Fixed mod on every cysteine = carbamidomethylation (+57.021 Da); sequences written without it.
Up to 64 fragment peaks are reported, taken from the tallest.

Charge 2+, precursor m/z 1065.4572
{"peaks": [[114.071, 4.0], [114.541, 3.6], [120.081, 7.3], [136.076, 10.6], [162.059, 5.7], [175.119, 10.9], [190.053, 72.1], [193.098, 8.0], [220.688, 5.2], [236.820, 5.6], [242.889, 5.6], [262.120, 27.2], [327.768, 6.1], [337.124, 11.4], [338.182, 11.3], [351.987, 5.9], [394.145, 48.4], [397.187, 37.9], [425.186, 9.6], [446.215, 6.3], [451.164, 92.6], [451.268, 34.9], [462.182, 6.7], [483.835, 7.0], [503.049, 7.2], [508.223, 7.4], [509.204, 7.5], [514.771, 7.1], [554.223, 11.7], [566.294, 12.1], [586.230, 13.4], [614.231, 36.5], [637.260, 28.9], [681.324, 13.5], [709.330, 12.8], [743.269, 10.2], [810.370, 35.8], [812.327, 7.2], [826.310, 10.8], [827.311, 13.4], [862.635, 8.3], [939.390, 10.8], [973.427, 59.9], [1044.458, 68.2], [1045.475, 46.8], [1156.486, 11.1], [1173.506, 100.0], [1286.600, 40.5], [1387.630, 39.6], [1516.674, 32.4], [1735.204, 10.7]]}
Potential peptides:
1. (+42.01)-M(+15.99)FGGYETIEAYEDDLYR (0.99)
Modifications: acetylation on the N-terminus and oxidation on M1 | Molecular formula: C95H132N20O34S | Calculated monoisotopic mass: 2128.8936 Da | Precursor error: +3.0 ppm | Protein's organism: Homo sapiens | Precursor neutral mass: 2128.900 Da
Matched peaks: 1173.506: y9 | 451.164: b4 | 190.053: b1 | 1044.458: y8 | 973.427: y7 | 394.145: b3 | 1286.600: y10 | 1387.630: y11 | 614.231: b5 | 810.370: y6 | 451.268: y3 | 1516.674: y12 | 262.120: internal FGG | 681.324: y5 | 586.230: a5 | 566.294: y4 | 337.124: b2 | 338.182: y2 | 1156.486: y9-NH3 | 175.119: y1 | 826.310: b7-H2O | 939.390: b8-H2O | 136.076: imm(Y) | 743.269: b6 | 425.186: internal FGGY | 120.081: imm(F) | 162.059: a1

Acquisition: Sampled organism(s): Homo sapiens. Protein digestion was performed with trypsin. The peptide ions were fragmented by HCD.